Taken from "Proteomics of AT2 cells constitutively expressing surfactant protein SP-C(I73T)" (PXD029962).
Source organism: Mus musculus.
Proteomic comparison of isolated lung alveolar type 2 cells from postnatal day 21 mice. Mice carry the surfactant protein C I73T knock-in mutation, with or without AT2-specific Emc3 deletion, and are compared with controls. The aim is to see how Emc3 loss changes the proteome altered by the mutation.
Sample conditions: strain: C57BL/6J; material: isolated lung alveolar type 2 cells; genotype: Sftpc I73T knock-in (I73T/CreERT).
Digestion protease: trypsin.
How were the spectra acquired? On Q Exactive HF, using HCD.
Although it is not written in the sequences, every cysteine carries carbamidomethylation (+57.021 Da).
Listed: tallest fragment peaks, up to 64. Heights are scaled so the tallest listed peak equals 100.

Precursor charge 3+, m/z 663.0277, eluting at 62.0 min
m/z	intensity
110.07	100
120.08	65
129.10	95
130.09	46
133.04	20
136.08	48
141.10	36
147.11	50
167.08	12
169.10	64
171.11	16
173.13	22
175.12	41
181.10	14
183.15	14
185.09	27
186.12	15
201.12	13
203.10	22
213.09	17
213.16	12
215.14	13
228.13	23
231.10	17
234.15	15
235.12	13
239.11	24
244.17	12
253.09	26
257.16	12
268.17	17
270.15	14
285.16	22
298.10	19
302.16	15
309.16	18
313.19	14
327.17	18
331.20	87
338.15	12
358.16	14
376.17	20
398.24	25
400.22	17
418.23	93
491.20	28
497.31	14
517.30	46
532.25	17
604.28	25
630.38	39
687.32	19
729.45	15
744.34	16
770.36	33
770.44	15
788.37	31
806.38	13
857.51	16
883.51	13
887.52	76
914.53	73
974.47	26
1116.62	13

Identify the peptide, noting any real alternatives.
1. THHDLTTPAVGGAVLVSPSK (prob. 0.99)

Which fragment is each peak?
- 110.07: immonium H
- 129.10: y1-H2O
- 130.09: y1-NH3
- 141.10: PA-CO internal
- 147.11: y1
- 167.08: SP-H2O internal
- 169.10: PA internal
- 171.11: AV internal
- 185.09: SP internal
- 203.10: TT internal
- 213.16: VL internal
- 215.14: LT internal
- 228.13: AVG internal
- 234.15: y2
- 239.11: b2
- 253.09: HD internal
- 268.17: PAV internal
- 270.15: TPA internal
- 285.16: AVGG internal
- 313.19: y3-H2O
- 331.20: y3
- 358.16: b3-H2O
- 376.17: b3
- 400.22: y4-H2O
- 418.23: y4
- 491.20: b4
- 517.30: y5
- 604.28: b5
- 630.38: y6
- 687.32: b6-H2O
- 729.45: y7
- 788.37: b7-H2O
- 806.38: b7
- 857.51: y9
- 914.53: y10
- 974.47: b9

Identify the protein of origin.
Nuclear protein MDM1 (Mdm1, Q9D067), residues 523 to 542.

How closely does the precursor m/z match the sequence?
From the calculated m/z, 663.0251, an error of +3.9 ppm follows.

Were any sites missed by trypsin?
It has none.